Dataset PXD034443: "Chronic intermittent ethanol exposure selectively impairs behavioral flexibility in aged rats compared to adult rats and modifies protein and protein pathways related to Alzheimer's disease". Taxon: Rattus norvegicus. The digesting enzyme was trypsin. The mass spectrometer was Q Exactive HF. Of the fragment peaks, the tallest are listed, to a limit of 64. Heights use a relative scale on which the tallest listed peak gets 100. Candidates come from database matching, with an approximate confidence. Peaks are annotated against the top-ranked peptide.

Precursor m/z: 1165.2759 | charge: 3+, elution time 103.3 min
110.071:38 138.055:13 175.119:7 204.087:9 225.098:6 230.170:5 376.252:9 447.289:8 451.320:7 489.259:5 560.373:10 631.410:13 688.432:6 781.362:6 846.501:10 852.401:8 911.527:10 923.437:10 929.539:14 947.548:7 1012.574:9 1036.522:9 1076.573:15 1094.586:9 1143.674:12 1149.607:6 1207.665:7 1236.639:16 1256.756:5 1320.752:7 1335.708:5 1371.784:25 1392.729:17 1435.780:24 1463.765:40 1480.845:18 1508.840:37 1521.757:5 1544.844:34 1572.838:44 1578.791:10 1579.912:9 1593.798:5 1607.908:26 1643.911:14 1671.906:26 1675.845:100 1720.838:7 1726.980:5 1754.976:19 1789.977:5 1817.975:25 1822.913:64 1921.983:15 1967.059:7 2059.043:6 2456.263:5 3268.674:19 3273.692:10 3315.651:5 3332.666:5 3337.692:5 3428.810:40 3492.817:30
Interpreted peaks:
y1	175.119
y3	489.259
y5	781.362
y6	852.401
y7	923.437
y8	1036.522
y9	1149.607
y10	1236.639
y11	1335.708
y12	1392.729
y13	1463.765
y14	1578.791
y15	1675.845
y16	1822.913
y17	1921.983
y18	2059.043
b1	376.252
b2	447.289
b3	560.373
b4	631.410
b5	688.432
b7	846.501
b8	947.548
b9	1094.586
b10	1207.665
b11	1320.752
b12	1435.780
b13	1572.838
b14	1671.906
b8-H2O	929.539
b9-H2O	1076.573
b10-CH4SO	1143.674
b11-CH4SO	1256.756
b12-CH4SO	1371.784
b13-CH4SO	1508.840
b14-CH4SO	1607.908
b15-CH4SO	1754.976
b17-CH4SO	1967.059
a13	1544.844
a14	1643.911
Imm-H	110.071
Suggested sequence: (tmtpro)-AALAGGTTM(ox)ILDHVFPDAGVSLLAAYEQWR
Confidence: 99%
Elemental formula: C152[13C]7H246N38[15N]2O46S; Theoretical neutral mass: 3492.8036 Da; Backbone bonds with an ion: 26 of 29; Precursor neutral mass: 3492.806 Da; Order taken from the database: G6-T7, Y26-E27, Q28-W29